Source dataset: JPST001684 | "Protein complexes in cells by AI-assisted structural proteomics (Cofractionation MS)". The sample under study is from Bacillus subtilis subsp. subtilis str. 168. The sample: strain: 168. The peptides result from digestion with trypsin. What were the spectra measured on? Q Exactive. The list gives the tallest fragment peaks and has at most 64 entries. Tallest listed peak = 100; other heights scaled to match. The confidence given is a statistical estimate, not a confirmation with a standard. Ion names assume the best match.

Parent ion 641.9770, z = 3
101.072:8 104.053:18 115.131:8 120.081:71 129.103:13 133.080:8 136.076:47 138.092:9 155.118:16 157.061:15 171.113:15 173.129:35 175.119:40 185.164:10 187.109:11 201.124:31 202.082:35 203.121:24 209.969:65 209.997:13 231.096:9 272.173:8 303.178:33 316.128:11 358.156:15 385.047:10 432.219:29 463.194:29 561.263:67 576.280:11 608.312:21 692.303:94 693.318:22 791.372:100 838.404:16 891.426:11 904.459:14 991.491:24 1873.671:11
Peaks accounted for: imm Q 101.07, imm M 104.05, imm F 120.08, internal IS-CO 173.13, y1 175.12, internal IS 201.12, b2 202.08, y2 303.18, b3 316.13, y3 432.22, b4 463.19, y4 561.26, b5 576.28, y5 692.30, y6 791.37, y7 904.46, y8 991.49
Peptide: SNNFIEDISIVMEEQR, 0.99
Formula: C81H130N22O30S
Theoretical neutral mass: 1922.9044 Da
Explained intensity: 63%
Bonds covered: 12 of 15
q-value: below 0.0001
Protein: Uncharacterized protein YydD (yydD, Q45598)
Protein's organism: Bacillus subtilis